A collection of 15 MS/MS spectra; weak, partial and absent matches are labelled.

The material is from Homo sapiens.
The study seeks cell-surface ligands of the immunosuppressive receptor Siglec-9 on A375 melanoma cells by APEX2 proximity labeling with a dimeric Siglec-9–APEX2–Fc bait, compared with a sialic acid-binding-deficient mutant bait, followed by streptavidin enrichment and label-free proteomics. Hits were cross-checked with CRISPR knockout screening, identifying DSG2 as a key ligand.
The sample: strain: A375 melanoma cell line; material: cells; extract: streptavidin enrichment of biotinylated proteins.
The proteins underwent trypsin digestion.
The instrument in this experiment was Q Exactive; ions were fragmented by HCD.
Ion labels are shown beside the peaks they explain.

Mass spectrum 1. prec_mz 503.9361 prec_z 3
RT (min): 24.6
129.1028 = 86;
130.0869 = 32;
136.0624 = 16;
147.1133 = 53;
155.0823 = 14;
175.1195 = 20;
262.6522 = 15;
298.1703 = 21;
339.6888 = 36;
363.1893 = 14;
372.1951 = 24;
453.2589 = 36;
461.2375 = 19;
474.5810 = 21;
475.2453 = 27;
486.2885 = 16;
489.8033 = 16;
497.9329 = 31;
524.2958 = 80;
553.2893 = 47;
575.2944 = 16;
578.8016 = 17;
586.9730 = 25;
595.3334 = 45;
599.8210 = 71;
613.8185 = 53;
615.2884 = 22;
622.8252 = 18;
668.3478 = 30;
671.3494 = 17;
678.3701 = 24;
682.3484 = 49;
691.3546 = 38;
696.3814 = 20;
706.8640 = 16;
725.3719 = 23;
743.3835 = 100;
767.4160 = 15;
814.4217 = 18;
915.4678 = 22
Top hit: none found
Neutral mass: 1508.786 Da

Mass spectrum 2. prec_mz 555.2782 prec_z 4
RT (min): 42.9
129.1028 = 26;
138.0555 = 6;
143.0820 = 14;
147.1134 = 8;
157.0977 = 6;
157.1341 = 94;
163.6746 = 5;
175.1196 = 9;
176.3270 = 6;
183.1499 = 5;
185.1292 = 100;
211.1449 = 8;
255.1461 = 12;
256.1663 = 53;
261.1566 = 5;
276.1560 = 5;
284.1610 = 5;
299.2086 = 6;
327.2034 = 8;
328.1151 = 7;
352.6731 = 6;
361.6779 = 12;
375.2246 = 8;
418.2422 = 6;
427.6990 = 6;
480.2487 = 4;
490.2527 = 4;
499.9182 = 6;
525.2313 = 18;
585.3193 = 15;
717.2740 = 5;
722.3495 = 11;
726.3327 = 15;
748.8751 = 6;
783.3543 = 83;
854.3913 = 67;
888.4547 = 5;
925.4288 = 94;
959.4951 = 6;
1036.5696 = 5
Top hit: not identified
Neutral mass: 2217.084 Da

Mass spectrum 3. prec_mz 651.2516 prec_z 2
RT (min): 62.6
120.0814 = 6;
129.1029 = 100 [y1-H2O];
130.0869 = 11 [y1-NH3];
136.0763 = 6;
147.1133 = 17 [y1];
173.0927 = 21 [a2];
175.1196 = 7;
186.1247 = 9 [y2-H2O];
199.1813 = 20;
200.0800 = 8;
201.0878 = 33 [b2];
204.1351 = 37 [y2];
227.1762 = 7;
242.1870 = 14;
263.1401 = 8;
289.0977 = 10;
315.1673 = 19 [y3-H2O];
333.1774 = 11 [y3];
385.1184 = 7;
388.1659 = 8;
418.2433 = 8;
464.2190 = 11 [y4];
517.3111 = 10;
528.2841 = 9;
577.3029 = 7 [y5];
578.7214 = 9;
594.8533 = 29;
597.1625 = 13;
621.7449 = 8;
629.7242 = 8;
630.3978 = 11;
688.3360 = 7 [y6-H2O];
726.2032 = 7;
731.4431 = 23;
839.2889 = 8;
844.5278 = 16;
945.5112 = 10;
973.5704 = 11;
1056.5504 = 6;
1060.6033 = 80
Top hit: AELDNELMEGK + an iron(III) ion in place of three protons (+52.911 Da) (site open)
Probability: 90%
Organism: Homo sapiens
Neutral mass: 1300.489 Da

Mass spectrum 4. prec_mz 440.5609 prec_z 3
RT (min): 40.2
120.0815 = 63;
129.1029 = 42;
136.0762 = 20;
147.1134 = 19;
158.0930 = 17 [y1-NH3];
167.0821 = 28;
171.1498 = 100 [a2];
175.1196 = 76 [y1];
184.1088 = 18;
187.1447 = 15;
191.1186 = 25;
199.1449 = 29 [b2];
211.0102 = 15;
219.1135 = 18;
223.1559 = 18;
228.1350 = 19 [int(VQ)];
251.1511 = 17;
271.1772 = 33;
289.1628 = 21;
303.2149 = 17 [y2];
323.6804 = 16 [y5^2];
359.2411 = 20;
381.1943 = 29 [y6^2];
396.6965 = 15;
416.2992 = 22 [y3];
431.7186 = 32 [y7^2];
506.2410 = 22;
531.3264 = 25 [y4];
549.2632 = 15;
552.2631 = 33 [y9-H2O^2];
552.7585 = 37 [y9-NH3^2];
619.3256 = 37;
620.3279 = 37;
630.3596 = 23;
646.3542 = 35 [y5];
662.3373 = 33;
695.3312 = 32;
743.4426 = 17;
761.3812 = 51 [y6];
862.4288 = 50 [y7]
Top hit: VVQMTN[Deamidated]DDIKR
Probability: 99%
Molecular formula: C54H94N16O20S
Precursor mass error: +4.4 ppm
Organism: Homo sapiens
Neutral mass: 1318.661 Da
Stretches of unproven order: Q3-M4

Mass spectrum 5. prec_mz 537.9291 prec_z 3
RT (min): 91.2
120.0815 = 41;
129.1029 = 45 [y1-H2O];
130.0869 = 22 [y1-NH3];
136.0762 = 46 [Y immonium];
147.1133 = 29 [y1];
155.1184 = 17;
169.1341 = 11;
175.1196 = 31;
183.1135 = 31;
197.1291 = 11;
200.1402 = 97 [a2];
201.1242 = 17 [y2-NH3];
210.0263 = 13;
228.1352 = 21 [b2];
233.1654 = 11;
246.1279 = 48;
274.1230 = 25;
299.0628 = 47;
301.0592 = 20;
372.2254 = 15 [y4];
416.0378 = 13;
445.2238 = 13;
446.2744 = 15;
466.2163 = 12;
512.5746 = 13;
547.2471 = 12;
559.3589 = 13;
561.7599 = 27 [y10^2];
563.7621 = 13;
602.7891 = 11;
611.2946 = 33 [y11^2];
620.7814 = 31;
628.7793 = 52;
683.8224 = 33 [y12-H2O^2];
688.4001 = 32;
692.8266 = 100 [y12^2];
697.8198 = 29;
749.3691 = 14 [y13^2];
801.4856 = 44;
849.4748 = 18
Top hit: NIYVLQELDNPGAK with a calcium ion in place of two protons (+37.947 Da); the site is not settled
Probability: 40%
Neutral mass: 1610.765 Da

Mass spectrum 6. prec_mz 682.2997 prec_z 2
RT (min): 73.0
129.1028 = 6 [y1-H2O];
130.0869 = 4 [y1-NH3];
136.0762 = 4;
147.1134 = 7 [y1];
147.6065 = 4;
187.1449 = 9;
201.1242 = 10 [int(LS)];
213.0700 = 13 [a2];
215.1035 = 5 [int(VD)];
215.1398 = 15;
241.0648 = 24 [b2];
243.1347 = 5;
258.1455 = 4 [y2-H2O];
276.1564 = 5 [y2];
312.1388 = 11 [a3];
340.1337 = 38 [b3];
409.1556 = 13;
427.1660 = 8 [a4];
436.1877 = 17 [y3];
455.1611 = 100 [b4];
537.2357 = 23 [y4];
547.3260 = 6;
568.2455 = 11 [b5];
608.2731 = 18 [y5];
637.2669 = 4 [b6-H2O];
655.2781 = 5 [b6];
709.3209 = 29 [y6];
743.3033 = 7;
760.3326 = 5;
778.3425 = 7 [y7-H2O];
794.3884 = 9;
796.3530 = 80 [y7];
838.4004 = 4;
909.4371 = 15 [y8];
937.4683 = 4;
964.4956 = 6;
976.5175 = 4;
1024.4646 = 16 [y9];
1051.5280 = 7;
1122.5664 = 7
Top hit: C[Pyro-carbamidomethyl]PVDLSTATC[Carbamidomethyl]EK
Probability: 75%
Neutral mass: 1362.585 Da

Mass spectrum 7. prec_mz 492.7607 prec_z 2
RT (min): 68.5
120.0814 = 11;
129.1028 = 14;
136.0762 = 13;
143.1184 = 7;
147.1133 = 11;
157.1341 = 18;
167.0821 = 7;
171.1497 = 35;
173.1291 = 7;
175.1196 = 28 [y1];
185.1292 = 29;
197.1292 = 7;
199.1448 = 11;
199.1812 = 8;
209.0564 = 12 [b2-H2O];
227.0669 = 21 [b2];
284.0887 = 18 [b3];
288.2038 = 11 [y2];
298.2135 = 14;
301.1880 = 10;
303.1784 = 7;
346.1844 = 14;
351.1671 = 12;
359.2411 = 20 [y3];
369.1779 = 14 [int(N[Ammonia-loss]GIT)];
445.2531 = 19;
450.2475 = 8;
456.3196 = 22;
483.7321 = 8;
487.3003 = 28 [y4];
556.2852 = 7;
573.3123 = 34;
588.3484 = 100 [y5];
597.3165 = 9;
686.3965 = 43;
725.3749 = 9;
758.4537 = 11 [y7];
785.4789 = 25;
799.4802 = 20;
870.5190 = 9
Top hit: EN[Ammonia-loss]GITQALR
Probability: 75%
Neutral mass: 983.507 Da

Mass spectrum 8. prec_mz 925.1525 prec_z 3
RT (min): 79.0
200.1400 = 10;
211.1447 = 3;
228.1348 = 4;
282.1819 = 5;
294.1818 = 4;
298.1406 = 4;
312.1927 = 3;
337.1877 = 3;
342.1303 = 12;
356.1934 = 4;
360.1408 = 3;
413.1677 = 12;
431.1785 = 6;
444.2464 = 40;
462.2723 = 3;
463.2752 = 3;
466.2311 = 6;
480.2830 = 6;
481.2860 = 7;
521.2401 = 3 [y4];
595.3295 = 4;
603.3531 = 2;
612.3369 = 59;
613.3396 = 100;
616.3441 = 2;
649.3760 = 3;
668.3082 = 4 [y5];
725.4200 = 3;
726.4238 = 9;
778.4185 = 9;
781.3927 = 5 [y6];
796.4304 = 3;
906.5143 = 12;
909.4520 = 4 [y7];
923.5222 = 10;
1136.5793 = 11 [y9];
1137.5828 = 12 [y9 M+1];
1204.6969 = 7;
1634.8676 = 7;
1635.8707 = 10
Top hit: YYN[Deamidated]RVPVEKPVYKNLQLFMENK
Probability: 50%
Other possibilities: YYNRVPVEKPVYKN[Deamidated]LQLFMENK [10%]
Neutral mass: 2772.436 Da

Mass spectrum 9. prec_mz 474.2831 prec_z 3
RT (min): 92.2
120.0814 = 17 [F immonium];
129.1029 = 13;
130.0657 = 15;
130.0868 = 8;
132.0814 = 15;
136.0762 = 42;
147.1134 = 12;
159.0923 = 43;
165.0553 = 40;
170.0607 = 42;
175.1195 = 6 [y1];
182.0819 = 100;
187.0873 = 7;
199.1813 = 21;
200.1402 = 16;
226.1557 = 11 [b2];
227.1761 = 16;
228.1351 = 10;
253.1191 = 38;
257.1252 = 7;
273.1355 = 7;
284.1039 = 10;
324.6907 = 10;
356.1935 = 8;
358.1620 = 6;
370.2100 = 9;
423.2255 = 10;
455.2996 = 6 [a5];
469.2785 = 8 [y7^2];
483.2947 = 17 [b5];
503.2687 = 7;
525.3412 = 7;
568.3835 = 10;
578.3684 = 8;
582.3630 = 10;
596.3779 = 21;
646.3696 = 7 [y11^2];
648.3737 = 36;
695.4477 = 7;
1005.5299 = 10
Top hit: KPSLGKRHPPFR via the M+1 peak
Probability: 35%
Neutral mass: 1419.827 Da (M+1 peak)

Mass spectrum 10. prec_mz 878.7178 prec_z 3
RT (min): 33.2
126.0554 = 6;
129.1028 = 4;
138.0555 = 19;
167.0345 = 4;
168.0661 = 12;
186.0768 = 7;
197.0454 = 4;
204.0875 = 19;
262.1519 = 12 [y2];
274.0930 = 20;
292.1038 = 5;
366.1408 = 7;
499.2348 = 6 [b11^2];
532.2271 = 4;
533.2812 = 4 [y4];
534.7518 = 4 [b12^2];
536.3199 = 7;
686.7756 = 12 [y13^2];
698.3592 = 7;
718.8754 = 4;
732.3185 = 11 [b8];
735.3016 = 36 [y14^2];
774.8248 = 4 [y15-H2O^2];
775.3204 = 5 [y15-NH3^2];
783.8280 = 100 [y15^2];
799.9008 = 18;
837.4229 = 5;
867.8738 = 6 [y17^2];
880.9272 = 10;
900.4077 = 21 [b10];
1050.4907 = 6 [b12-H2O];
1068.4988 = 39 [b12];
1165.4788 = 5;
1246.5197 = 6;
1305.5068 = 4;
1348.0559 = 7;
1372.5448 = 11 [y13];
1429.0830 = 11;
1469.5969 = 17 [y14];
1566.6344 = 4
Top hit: SGDGSEKAPAPAPPPSGSTSC[Trioxidation]GDRDSR
Probability: 35%
Neutral mass: 2633.132 Da

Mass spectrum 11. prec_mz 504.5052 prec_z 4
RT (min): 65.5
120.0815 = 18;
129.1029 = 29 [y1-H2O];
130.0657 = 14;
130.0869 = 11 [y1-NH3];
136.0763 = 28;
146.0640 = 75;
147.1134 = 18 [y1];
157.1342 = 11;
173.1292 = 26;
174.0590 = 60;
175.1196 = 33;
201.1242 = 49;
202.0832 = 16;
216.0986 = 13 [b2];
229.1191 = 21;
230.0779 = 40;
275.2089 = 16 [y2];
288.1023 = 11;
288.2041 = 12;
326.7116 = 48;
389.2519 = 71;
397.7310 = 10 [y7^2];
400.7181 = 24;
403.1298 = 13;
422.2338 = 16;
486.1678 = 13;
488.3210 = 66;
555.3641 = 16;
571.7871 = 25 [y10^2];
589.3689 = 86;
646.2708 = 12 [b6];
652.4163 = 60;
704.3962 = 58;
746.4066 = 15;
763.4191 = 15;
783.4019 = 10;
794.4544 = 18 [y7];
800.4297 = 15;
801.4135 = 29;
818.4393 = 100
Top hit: NTVTDDILC[Carbamidomethyl]TSPGHLDKK via the M+1 peak
Probability: 90%
Molecular formula: C84H140N24O31S
Organism: Homo sapiens
Neutral mass: 2013.992 Da (M+1 peak)
Stretches of unproven order: N1-T2, V3-D6, C9-S11, P12-D16

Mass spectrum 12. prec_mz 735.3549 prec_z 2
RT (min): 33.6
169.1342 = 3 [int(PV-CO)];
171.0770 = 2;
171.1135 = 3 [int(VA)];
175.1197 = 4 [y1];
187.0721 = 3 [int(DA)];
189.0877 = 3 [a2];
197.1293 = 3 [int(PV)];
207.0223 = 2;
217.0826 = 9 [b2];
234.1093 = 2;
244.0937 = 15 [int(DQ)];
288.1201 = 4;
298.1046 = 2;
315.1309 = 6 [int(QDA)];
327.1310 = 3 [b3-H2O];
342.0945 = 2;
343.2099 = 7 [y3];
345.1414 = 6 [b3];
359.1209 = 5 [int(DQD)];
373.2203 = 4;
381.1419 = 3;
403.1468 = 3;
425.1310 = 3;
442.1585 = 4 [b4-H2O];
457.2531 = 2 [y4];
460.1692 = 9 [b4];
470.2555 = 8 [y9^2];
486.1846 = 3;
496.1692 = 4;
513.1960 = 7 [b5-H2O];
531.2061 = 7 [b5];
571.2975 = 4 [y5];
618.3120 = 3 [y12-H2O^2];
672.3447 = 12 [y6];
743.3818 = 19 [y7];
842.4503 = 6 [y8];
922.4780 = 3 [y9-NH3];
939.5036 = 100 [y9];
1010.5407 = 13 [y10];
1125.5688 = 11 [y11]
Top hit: TDQDAPVATNNPAR
Probability: 99%
Molecular formula: C59H96N20O24
Precursor mass error: +3.1 ppm
Organism: Homo sapiens
Neutral mass: 1468.695 Da
Stretches of unproven order: T1-D2, P12-A13

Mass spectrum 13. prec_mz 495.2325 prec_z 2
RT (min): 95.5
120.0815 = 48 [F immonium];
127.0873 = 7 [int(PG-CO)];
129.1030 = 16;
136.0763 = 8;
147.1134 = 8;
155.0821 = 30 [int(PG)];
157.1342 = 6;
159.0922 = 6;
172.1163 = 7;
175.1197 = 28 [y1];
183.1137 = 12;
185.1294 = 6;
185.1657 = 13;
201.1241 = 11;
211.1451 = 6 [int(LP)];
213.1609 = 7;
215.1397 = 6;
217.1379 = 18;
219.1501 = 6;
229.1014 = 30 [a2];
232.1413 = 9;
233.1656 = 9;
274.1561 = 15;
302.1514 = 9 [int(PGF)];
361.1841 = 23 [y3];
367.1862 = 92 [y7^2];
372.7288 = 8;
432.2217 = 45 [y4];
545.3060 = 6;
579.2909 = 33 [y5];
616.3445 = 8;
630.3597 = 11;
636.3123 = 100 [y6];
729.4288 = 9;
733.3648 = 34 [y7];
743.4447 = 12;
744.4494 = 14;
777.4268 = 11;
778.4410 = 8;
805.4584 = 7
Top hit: C[Pyro-carbamidomethyl]LPGFAGER
Probability: 75%
Neutral mass: 988.450 Da

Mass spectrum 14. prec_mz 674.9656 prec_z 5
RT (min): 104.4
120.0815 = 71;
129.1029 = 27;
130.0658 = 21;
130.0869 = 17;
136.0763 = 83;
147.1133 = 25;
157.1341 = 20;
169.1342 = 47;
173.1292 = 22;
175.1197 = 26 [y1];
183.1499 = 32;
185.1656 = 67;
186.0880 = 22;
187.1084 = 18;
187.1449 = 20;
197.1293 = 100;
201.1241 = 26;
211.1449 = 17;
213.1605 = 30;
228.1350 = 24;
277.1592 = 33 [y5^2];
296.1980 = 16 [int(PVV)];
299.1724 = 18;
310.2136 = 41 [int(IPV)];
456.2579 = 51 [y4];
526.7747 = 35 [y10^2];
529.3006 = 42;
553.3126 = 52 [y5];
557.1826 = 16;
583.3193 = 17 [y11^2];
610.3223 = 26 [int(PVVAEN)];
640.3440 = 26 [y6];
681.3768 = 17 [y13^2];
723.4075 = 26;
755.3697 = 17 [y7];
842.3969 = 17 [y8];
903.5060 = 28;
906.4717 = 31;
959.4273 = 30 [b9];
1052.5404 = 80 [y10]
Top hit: ATMAQNENVVVQPVVAENIPVIPLSDSPPPSR via the M+2 peak
Probability: 80%
Other possibilities: ATMAQNENVVVQPVVAEN[Deamidated]IPVIPLSDSPPPSR via the M+1 peak [5%]
Organism: Homo sapiens
Neutral mass: 3369.792 Da (M+2 peak)

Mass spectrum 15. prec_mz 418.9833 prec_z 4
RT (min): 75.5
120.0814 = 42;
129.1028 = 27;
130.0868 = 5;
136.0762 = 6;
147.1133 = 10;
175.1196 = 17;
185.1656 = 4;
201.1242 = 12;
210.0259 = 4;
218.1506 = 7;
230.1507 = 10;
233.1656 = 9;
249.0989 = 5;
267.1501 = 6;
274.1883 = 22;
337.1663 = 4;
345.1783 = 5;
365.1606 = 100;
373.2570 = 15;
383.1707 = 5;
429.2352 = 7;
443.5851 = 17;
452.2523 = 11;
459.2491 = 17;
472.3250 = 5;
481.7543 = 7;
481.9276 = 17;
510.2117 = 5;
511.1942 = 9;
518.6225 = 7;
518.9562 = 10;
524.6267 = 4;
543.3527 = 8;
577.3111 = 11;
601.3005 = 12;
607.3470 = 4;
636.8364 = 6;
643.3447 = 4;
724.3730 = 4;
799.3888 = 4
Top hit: no peptide assigned
Neutral mass: 1671.904 Da